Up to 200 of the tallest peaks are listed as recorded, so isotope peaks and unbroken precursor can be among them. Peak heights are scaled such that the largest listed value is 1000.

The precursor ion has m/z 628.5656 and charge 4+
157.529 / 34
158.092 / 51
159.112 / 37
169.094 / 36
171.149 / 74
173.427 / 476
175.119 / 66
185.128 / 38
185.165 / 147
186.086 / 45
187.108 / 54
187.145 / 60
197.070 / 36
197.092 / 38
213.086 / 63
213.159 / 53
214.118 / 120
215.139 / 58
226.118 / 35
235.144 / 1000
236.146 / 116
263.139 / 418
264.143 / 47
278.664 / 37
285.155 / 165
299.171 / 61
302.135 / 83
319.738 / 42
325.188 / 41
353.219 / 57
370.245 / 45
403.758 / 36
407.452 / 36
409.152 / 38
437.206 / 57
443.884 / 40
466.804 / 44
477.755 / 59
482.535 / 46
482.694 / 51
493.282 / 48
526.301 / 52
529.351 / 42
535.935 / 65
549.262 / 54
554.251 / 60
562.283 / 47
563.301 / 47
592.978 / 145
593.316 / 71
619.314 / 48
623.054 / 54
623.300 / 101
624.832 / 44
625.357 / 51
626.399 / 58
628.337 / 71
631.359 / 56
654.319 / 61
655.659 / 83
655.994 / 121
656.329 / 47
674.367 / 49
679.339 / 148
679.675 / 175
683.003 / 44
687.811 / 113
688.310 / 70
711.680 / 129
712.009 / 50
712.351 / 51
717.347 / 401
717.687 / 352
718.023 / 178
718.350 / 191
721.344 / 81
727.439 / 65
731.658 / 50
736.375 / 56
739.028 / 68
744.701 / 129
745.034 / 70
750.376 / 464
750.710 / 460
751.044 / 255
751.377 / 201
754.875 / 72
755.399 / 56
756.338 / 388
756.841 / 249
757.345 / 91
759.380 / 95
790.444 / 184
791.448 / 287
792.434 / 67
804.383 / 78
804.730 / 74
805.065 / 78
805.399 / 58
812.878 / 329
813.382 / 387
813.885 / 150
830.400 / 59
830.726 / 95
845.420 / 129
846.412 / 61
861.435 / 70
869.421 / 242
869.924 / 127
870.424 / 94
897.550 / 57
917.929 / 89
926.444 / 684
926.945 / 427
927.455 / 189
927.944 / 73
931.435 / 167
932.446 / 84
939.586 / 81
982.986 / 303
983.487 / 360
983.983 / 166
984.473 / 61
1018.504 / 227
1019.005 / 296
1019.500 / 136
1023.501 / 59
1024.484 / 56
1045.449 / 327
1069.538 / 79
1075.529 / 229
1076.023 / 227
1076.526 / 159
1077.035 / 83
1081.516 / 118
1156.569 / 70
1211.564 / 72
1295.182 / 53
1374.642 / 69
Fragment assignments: 235.144 a2; 926.444 y14++; 750.376 y18+++; 750.710 y18+++ isotope; 926.945 y14++ isotope; 263.139 b2; 717.347 y17+++; 756.338 y11++; 813.382 y12++ isotope; 983.487 y15++ isotope; 717.687 y17+++ isotope; 812.878 y12++; 982.986 y15++; 1019.005 y16++ isotope; 751.044 y18+++ 2nd isotope; 756.841 y11++ isotope; 869.421 y13++; 1075.529 y17++; 1018.504 y16++; 1076.023 y17++ isotope; 751.377 y18+++ 3rd isotope; 927.455 y14++ 2nd isotope; 718.023 y17+++ 2nd isotope; 679.675 y16+++ isotope; 983.983 y15++ 2nd isotope; 285.155 internal-VNA; 1076.526 y17++ 2nd isotope; 813.885 y12++ 2nd isotope; 679.339 y16+++; 1019.500 y16++ 2nd isotope; 845.420 y6; 869.924 y13++ isotope; 655.994 y15+++ isotope; 214.118 internal-VN; 236.146 a2 isotope; 687.811 y10++; 870.424 y13++ 2nd isotope; 757.345 y11++ 2nd isotope; 917.929 y14-NH3++; 1077.035 y17++ 3rd isotope; 655.659 y15+++; 805.065 y19+++ isotope; 804.730 y19+++; 688.310 y10++ isotope; 175.119 y1; 299.171 internal-NAL; 805.399 y19+++ 2nd isotope; 158.092 y1-NH3; 656.329 y15+++ 2nd isotope; 264.143 b2 isotope; 186.086 internal-NA; 185.128 internal-AL
Call: VYVNALNIIHYNHDKYSYER
Posterior probability: 0.99
PTMs: none; Calculated mass: 2510.2343 Da; Precursor error: -0.4 ppm; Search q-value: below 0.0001; Neutral mass: 2510.233 Da; Order taken from the database: Y11-D14, K15-E19

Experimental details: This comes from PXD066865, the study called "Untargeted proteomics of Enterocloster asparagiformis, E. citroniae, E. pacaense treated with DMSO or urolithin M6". The sample: material: cell lysate; treatment: vehicle (DMSO); time: 4 h. Digestion was done with trypsin. Spectra from Orbitrap Fusion.